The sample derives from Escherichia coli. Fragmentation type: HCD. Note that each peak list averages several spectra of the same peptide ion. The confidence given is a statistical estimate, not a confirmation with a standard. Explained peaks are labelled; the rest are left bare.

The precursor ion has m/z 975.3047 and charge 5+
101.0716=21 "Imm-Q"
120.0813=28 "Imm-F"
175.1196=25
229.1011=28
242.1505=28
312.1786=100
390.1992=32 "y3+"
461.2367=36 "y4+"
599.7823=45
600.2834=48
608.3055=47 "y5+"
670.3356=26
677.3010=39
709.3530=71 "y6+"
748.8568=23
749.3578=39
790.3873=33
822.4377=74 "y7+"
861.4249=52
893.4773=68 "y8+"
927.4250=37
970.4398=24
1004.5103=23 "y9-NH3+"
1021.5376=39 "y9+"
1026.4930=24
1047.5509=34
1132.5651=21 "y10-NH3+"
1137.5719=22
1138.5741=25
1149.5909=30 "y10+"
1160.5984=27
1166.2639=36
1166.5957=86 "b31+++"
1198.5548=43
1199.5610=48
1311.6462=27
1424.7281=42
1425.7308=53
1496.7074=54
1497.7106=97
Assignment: ETTPELDALHKTDPN(deam)LTVFNNVVTSRPYTIEILQQALTFANEK
Assignment confidence: unlikely, 20%
Other contenders: ETTPELDALHKTDPNLTVFNN(deam)VVTSRPYTIEILQQALTFANEK, unlikely, 20%; ETTPELDALHKTDPNLTVFN(deam)NVVTSRPYTIEILQQALTFANEK, unlikely, 20%
Too few site-determining ions to place the modification firmly.